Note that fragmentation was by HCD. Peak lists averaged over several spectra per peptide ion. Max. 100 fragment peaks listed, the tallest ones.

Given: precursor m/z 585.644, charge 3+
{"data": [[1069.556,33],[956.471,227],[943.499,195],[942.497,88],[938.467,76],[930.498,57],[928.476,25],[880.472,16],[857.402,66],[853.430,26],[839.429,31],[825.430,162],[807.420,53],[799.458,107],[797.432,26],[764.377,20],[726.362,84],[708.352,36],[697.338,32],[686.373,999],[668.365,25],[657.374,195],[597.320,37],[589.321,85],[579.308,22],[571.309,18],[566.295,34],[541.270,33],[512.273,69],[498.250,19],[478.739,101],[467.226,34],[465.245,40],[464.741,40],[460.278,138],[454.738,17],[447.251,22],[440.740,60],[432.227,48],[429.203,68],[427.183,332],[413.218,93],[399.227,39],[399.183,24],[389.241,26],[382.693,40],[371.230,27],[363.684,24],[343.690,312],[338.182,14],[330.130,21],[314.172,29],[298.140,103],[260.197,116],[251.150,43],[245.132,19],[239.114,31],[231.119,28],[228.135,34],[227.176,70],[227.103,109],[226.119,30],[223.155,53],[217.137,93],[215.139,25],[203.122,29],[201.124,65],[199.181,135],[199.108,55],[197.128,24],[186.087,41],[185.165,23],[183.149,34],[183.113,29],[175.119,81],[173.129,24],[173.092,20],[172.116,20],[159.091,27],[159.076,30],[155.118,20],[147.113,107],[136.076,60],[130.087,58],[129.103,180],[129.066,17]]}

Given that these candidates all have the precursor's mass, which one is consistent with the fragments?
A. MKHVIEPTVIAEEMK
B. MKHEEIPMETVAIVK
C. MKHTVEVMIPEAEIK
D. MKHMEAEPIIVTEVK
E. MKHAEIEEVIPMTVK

Answer C: MKHTVEVMIPEAEIK. Totals of matched b and y ions: 2 for A, 2 for B, 18 for C, 3 for D and 3 for E.

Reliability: near certain
Marked peaks:
mz,ion
147.11,y1
260.20,y2
389.24,y3
460.28,y4
589.32,y5
686.37,y6
343.69,y6++
799.46,y7
930.50,y8
498.25,b4
597.32,b5
726.36,b6
363.68,b6++
825.43,b7
413.22,b7++
956.47,b8
478.74,b8++
1069.56,b9
129.10,y1-H2O
130.09,y1-NH3
371.23,y3-H2O
571.31,y5-H2O
668.37,y6-H2O
579.31,b5-H2O
708.35,b6-H2O
807.42,b7-H2O
938.47,b8-H2O
797.43,a7
928.48,a8
173.13,int. TV-CO
183.11,int. TV-H2O
199.11,int. PE-CO
201.12,int. TV
203.12,int. VM-CO
217.14,int. MI-CO
227.10,int. PE
231.12,int. VM
239.11,int. HT
245.13,int. MI
298.14,int. PEA
314.17,int. AEI
330.13,int. EAE
338.18,int. HTV
427.18,int. PEAE
467.23,int. HTVE